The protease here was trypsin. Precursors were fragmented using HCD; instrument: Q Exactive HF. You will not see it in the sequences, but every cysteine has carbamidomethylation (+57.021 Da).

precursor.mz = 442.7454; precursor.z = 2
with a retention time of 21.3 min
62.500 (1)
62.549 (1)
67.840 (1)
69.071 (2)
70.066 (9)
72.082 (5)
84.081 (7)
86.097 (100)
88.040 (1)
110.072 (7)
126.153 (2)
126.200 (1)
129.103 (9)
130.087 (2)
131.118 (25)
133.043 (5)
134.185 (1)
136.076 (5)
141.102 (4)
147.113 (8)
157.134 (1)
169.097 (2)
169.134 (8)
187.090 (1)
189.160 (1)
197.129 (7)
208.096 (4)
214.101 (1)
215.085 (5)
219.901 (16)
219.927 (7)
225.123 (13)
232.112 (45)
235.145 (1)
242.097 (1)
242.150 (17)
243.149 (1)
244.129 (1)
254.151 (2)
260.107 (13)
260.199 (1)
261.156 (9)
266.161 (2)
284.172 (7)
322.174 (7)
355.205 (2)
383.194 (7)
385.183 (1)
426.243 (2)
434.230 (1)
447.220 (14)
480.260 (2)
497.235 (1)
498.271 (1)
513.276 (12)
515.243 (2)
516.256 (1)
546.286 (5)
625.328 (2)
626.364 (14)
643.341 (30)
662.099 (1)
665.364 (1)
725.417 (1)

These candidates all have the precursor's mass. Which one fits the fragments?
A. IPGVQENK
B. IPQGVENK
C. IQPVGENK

C fits best. Tally of matched b and y ions: 2 for A, 3 for B and 7 for C.

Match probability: 99%
Ions assigned:
  70.07 imm(P)
  72.08 imm(V)
  84.08 imm(K-NH3)
  86.10 imm(L/I)
  129.10 y1-H2O
  130.09 y1-NH3
  147.11 y1
  169.13 PV-CO internal
  197.13 PV internal
  225.12 b2-NH3
  242.15 b2
  244.13 y2-NH3
  254.15 PVG internal
  261.16 y2
  322.17 y6++
  383.19 PVGE internal
  434.23 p-NH3++
  447.22 y4
  497.24 PVGEN internal
  546.29 y5
  625.33 y6-H2O
  643.34 y6